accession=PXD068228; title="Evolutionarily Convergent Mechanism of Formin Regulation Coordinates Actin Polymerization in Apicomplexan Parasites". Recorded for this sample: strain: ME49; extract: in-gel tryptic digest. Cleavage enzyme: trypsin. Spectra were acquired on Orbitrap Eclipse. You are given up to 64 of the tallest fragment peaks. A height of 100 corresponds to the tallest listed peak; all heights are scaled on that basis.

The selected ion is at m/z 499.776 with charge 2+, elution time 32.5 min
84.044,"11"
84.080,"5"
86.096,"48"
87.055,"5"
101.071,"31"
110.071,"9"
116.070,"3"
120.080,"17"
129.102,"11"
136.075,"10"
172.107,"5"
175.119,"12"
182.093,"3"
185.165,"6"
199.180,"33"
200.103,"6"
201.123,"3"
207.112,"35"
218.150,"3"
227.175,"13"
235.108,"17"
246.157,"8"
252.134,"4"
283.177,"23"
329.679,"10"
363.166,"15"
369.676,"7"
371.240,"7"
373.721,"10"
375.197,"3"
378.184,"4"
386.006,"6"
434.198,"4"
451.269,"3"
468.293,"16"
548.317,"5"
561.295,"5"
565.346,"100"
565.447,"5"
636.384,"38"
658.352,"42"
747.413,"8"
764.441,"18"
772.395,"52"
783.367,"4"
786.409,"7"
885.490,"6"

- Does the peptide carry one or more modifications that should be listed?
  No, none to report.

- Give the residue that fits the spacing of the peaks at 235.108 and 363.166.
  The gap comes to 128.058. The residue that fits is glutamine (Q), residue mass 128.059.

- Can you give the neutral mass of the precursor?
  A neutral mass of 997.537 Da follows from (m/z − 1.00728) × 2.

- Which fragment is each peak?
  175.119 is y1, 371.240 is y3, 468.293 is y4, 565.346 is y5, 283.177 is y5^2+, 636.384 is y6, 764.441 is y7, 235.108 is b2, 363.166 is b3, 451.269 is y4-NH3, 548.317 is y5-NH3, 747.413 is y7-NH3, 207.112 is a2, 172.107 is int. QA-CO, 200.103 is int. QA, 84.044 is immonium Q-NH3, 101.071 is immonium Q, 120.080 is immonium F

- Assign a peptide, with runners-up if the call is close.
  - SFQAPPPVR - 0.99
Probable co-eluting peptide: LINPSVEAR, charge 2, m/z 499.79; its peaks: 227.175 is b2, 246.157 is y2, 375.197 is y3, 561.295 is y5, 658.352 is y6, 772.395 is y7